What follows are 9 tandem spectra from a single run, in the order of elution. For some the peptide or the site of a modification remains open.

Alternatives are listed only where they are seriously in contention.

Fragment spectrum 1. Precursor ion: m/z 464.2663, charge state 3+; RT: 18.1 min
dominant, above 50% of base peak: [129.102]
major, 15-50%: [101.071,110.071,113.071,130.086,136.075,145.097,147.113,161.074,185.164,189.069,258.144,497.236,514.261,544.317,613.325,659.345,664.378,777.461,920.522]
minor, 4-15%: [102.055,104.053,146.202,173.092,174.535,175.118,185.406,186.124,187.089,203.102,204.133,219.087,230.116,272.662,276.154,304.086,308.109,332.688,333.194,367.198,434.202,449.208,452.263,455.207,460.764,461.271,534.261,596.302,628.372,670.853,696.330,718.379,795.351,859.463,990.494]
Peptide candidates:
1. KEQQVLGGQFKK at M+1: 0.90
Modified residues: none; Theoretical neutral mass: 1388.7776 Da; Observed mass: 1389.777 Da (M+1 peak)
Explained peaks: 147.113 = y1+ | 664.378 = y6+ | 332.688 = y6++ | 777.461 = y7+ | 258.144 = b2+ | 514.261 = b4+ | 613.325 = b5+ | 129.102 = y1-H2O+ | 130.086 = y1-NH3+ | 497.236 = b4-NH3+ | 596.302 = b5-NH3+ | 101.071 = imm Q | 102.055 = imm E

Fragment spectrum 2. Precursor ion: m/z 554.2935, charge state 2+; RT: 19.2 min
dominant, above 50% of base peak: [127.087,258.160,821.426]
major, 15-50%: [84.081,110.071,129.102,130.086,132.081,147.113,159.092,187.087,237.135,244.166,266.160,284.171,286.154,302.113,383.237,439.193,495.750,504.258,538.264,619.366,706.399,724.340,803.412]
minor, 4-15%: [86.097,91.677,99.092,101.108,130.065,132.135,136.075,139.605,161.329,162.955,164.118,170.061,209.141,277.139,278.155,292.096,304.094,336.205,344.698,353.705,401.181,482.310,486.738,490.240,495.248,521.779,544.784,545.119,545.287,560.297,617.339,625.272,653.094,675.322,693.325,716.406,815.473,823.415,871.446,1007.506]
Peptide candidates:
1. VWDSHVVHK at M+1: 0.99
Modified residues: none; Theoretical neutral mass: 1105.5669 Da; Observed mass: 1106.572 Da (M+1 peak)
Explained peaks: 147.113 = y1+ | 284.171 = y2+ | 383.237 = y3+ | 482.310 = y4+ | 619.366 = y5+ | 706.399 = y6+ | 353.705 = y6++ | 821.426 = y7+ | 1007.506 = y8+ | 504.258 = y8++ | 286.154 = b2+ | 401.181 = b3+ | 625.272 = b5+ | 724.340 = b6+ | 823.415 = b7+ | 129.102 = y1-H2O+ | 130.086 = y1-NH3+ | 266.160 = y2-H2O+ | 344.698 = y6-H2O++ | 803.412 = y7-H2O+ | 495.248 = y8-H2O++ | 495.750 = y8-NH3++ | 258.160 = a2+ | 544.784 = precursor-H2O++ | 545.287 = precursor-NH3++ | 209.141 = int(HV-CO) | 237.135 = int(HV) | 302.113 = int(WD) | 336.205 = int(HVV) | 439.193 = int(DSHV) | 84.081 = imm K-NH3 | 101.108 = imm K | 110.071 = imm H | 159.092 = imm W

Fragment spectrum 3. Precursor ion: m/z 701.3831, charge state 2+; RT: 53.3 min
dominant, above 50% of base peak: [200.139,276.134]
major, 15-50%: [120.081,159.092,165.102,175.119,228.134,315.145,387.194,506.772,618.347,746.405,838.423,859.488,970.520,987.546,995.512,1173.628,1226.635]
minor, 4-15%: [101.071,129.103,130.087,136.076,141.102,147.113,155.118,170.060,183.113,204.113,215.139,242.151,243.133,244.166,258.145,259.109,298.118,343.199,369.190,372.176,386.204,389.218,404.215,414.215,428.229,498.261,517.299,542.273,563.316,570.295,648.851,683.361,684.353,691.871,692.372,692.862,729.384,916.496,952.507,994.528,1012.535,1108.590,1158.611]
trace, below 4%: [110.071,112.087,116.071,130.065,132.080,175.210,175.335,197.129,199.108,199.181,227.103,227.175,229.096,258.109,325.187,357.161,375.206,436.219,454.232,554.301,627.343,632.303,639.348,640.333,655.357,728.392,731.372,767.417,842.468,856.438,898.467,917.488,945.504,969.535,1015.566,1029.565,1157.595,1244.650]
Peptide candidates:
1. NIWQLQTIQEK at M+1: 0.99
Modified residues: none; Theoretical neutral mass: 1399.7460 Da; Observed mass: 1400.752 Da (M+1 peak)
Explained peaks: 147.113 = y1+ | 404.215 = y3+ | 517.299 = y4+ | 618.347 = y5+ | 746.405 = y6+ | 859.488 = y7+ | 987.546 = y8+ | 1173.628 = y9+ | 228.134 = b2+ | 414.215 = b3+ | 542.273 = b4+ | 655.357 = b5+ | 129.103 = y1-H2O+ | 130.087 = y1-NH3+ | 258.145 = y2-H2O+ | 386.204 = y3-H2O+ | 728.392 = y6-H2O+ | 729.384 = y6-NH3+ | 842.468 = y7-NH3+ | 969.535 = y8-H2O+ | 970.520 = y8-NH3+ | 1108.590 = b9-NH3+ | 200.139 = a2+ | 691.871 = precursor-H2O++ | 692.372 = precursor-NH3++ | 325.187 = int(LQT-H2O) | 343.199 = int(LQT) | 428.229 = int(IWQ) | 101.071 = imm Q | 159.092 = imm W

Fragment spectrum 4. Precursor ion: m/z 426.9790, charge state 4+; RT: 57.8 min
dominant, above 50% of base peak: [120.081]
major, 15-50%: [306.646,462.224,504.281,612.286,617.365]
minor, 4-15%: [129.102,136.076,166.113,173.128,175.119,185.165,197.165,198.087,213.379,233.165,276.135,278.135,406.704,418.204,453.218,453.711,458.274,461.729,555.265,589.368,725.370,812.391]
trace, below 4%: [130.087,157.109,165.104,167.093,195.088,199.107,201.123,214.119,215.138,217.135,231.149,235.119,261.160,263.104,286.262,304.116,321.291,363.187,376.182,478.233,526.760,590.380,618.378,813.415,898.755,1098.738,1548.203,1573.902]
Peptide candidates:
1. KIFDIFQSIGHNER at M+1: 0.99
Modified residues: none; Theoretical neutral mass: 1702.8791 Da; Observed mass: 1703.887 Da (M+1 peak)
Explained peaks: 175.119 = y1+ | 418.204 = y3+ | 555.265 = y4+ | 278.135 = y4++ | 612.286 = y5+ | 306.646 = y5++ | 725.370 = y6+ | 363.187 = y6++ | 812.391 = y7+ | 406.704 = y7++ | 504.281 = b4+ | 617.365 = b5+ | 157.109 = y1-H2O+ | 461.729 = y8-H2O++ | 462.224 = y8-NH3++ | 589.368 = a5+ | 167.093 = int(GH-CO) | 173.128 = int(SI-CO) | 195.088 = int(GH) | 201.123 = int(SI) | 233.165 = int(IF-CO) | 261.160 = int(IF) | 263.104 = int(FD) | 276.135 = int(FQ) | 120.081 = imm F

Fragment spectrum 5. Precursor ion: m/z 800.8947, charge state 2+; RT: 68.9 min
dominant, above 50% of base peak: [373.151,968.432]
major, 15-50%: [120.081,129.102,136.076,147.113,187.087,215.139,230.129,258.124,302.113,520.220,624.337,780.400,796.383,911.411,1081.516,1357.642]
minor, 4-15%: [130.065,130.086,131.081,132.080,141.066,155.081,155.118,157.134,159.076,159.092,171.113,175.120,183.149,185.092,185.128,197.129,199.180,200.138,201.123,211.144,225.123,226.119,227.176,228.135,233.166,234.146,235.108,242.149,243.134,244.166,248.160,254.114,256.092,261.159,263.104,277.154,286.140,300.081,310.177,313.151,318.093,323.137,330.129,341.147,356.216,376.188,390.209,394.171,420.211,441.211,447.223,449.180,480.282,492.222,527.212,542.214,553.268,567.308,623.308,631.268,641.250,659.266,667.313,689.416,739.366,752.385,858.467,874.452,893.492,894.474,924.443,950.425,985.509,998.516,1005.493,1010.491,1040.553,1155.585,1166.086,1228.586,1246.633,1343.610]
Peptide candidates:
1. EIN(deam)SDFLLNYTNR at M+1: 0.80
2. EINSDFLLNYTNR at M+2: 0.10
The 1 Da shift has two readings: isotope or deamidation.
Observed mass: 1599.775 Da (M+1 peak)
Explained peaks (first sequence): 175.120 = y1+ | 390.209 = y3+ | 553.268 = y4+ | 667.313 = y5+ | 780.400 = y6+ | 893.492 = y7+ | 1040.553 = y8+ | 1155.585 = y9+ | 1357.642 = y11+ | 243.134 = b2+ | 225.123 = b2-H2O+ | 542.214 = b5-H2O+ | 215.139 = a2+ | 120.081 = imm F | 136.076 = imm Y

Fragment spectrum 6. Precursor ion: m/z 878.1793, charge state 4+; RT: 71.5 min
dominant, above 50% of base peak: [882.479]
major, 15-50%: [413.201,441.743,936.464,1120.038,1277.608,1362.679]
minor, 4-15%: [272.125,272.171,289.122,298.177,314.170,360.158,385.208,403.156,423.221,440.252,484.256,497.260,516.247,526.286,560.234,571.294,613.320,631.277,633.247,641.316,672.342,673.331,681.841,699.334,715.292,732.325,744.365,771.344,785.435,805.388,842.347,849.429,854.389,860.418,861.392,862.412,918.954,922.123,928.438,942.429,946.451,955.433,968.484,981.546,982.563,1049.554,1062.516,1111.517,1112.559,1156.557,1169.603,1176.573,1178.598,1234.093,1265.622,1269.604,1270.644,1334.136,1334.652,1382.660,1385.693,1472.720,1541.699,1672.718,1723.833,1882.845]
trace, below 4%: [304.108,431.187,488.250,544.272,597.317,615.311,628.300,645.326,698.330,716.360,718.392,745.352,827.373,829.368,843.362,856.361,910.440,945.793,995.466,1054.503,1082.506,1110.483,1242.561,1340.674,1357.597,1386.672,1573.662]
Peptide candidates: no peptide assigned
Observed mass: 3508.688 Da

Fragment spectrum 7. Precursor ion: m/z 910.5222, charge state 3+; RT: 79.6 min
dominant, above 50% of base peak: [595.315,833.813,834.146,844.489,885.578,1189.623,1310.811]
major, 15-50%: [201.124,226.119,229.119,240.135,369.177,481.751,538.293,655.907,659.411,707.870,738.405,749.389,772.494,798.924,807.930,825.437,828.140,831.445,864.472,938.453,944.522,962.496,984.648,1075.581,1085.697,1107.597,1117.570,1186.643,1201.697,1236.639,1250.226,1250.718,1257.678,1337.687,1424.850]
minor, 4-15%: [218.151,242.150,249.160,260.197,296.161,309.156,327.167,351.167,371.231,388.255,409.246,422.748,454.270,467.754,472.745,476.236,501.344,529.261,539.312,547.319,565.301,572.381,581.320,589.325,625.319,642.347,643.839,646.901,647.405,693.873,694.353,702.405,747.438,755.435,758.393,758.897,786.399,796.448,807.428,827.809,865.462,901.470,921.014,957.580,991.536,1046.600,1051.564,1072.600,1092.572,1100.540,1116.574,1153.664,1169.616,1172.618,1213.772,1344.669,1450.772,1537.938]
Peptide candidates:
1. VEPPTLSEISHINPQTVIISALQIK at M+2: 0.98
Modified residues: none; Theoretical neutral mass: 2726.5218 Da; Observed mass: 2728.545 Da (M+2 peak)
Explained peaks: 260.197 = y2+ | 388.255 = y3+ | 501.344 = y4+ | 572.381 = y5+ | 659.411 = y6+ | 772.494 = y7+ | 885.578 = y8+ | 984.648 = y9+ | 1085.697 = y10+ | 1213.772 = y11+ | 1310.811 = y12+ | 655.907 = y12++ | 1424.850 = y13+ | 1537.938 = y14+ | 1201.697 = y22++ | 1250.226 = y23++ | 833.813 = y23+++ | 229.119 = b2+ | 371.231 = y3-NH3+ | 646.901 = y12-H2O++ | 647.405 = y12-NH3++ | 1172.618 = b11-H2O+ | 749.389 = b14-NH3++ | 201.124 = a2+ | 296.161 = int(PPT) | 309.156 = int(PQT-H2O) | 327.167 = int(PQT) | 409.246 = int(PPTL) | 625.319 = int(PPTLSE) | 834.146 = y23+++ 13C | 1250.718 = y23++ 13C

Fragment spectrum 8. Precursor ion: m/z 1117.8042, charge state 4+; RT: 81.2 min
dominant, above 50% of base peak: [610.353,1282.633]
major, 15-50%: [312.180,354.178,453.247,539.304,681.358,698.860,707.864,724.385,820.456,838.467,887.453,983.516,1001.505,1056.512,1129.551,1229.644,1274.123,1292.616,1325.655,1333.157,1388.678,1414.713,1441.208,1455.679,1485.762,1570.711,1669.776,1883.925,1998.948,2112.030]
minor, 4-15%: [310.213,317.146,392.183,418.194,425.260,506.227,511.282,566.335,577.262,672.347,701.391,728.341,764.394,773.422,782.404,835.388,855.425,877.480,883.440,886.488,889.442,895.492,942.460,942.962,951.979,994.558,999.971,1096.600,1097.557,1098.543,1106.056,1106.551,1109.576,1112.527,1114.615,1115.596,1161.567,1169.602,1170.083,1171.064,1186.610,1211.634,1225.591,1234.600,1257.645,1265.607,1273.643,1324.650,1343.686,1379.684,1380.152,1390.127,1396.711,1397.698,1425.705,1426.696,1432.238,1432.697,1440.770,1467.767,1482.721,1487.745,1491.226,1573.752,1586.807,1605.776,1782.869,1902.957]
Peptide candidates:
1. EVN(deam)GKPLVYLDNAATSQTPQQVIDTIVDYYQNYNANIHR at M+2: 0.90
Modified residues: deamidation on N3; Theoretical neutral mass: 4465.1826 Da; Observed mass: 4467.188 Da (M+2 peak)
Explained peaks: 312.180 = y2+ | 425.260 = y3+ | 539.304 = y4+ | 610.353 = y5+ | 724.385 = y6+ | 887.453 = y7+ | 1001.505 = y8+ | 1129.551 = y9+ | 1292.616 = y10+ | 1455.679 = y11+ | 728.341 = y11++ | 1570.711 = y12+ | 1669.776 = y13+ | 835.388 = y13++ | 1782.869 = y14+ | 1883.925 = y15+ | 942.460 = y15++ | 1998.948 = y16+ | 999.971 = y16++ | 2112.030 = y17+ | 1056.512 = y17++ | 1106.056 = y18++ | 1170.083 = y19++ | 1282.633 = y21++ | 855.425 = y21+++ | 1333.157 = y22++ | 1491.226 = y25++ | 838.467 = b8+ | 1114.615 = b10+ | 1229.644 = b11+ | 1343.686 = b12+ | 672.347 = b12++ | 1414.713 = b13+ | 707.864 = b13++ | 1485.762 = b14+ | 1586.807 = b15+ | 1902.957 = b18+ | 951.979 = b18++ | 354.178 = y6-NH3++ | 1112.527 = y9-NH3+ | 1161.567 = y19-NH3++ | 1225.591 = y20-NH3++ | 1273.643 = y21-H2O++ | 1274.123 = y21-NH3++ | 1324.650 = y22-NH3++ | 1388.678 = y23-NH3++ | 1482.721 = y25-NH3++ | 820.456 = b8-H2O+ | 983.516 = b9-H2O+ | 1096.600 = b10-H2O+ | 1211.634 = b11-H2O+ | 1396.711 = b13-H2O+ | 1397.698 = b13-NH3+ | 698.860 = b13-H2O++ | 1467.767 = b14-H2O+ | 942.962 = b18-H2O++ | 1169.602 = b22-NH3++ | 310.213 = int(PLV) | 317.146 = int(TSQ) | 392.183 = int(YLD) | 418.194 = int(TSQT) | 453.247 = int(PQQV) | 506.227 = int(YLDN) | 566.335 = int(PQQVI) | 681.358 = int(PQQVID) | 701.391 = int(PLVYLD) | 1106.551 = y18++ 13C

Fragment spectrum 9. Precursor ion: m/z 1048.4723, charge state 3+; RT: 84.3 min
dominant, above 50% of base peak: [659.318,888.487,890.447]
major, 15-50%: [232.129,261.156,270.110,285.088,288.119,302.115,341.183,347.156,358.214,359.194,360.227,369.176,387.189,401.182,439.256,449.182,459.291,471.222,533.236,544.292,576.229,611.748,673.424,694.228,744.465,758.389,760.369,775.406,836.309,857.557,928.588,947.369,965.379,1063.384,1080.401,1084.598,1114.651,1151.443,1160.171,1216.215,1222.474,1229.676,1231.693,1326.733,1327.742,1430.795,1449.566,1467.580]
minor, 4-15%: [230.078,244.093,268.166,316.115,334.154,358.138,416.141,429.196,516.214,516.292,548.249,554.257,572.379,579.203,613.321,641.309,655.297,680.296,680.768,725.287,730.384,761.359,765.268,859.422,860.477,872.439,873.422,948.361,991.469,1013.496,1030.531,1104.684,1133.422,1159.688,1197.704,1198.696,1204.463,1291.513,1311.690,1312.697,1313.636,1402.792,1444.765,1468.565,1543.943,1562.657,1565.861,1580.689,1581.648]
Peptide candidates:
1. ESAVN(deam)GENYDAASSAIGGDQLTTPLFWDVN at M+1: 0.85
2. ESAVNGEN(deam)YDAASSAIGGDQLTTPLFWDVN at M+1: 0.05
Modified residues: deamidation on N5; Theoretical neutral mass: 3141.4051 Da; Observed mass: 3142.395 Da (M+1 peak)
Explained peaks (first sequence): 232.129 = y2+ | 347.156 = y3+ | 533.236 = y4+ | 680.296 = y5+ | 890.447 = y7+ | 991.469 = y8+ | 288.119 = b3+ | 387.189 = b4+ | 965.379 = b9+ | 1080.401 = b10+ | 1151.443 = b11+ | 1222.474 = b12+ | 1467.580 = b15+ | 1580.689 = b16+ | 516.214 = y4-NH3+ | 872.439 = y7-H2O+ | 873.422 = y7-NH3+ | 270.110 = b3-H2O+ | 369.176 = b4-H2O+ | 947.369 = b9-H2O+ | 948.361 = b9-NH3+ | 1063.384 = b10-NH3+ | 1133.422 = b11-H2O+ | 1204.463 = b12-H2O+ | 1291.513 = b13-H2O+ | 1449.566 = b15-H2O+ | 1562.657 = b16-H2O+ | 359.194 = a4+ | 230.078 = int(GGD) | 358.138 = int(GGDQ) | 358.214 = int(PLF) | 401.182 = int(WDV) | 416.141 = int(N(deam)GEN) | 449.182 = int(FWD) | 544.292 = int(PLFW) | 548.249 = int(FWDV) | 659.318 = int(PLFWD) | 758.389 = int(PLFWDV)

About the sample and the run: Derived from Maribacter sp. MAR_2009_72. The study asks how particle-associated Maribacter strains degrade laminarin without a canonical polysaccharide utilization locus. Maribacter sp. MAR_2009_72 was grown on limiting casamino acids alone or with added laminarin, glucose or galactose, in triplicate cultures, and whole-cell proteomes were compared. Conditions of this sample: strain: MAR_2009_72 (DSM 29384); material: cells; medium: HaHa_100V with 0.3 g/L casamino acids; treatment: galactose; dose: 2 g/L; time: harvest at OD600 0.25. Proteins were cut into peptides with trypsin. Acquired on Q Exactive HF with HCD.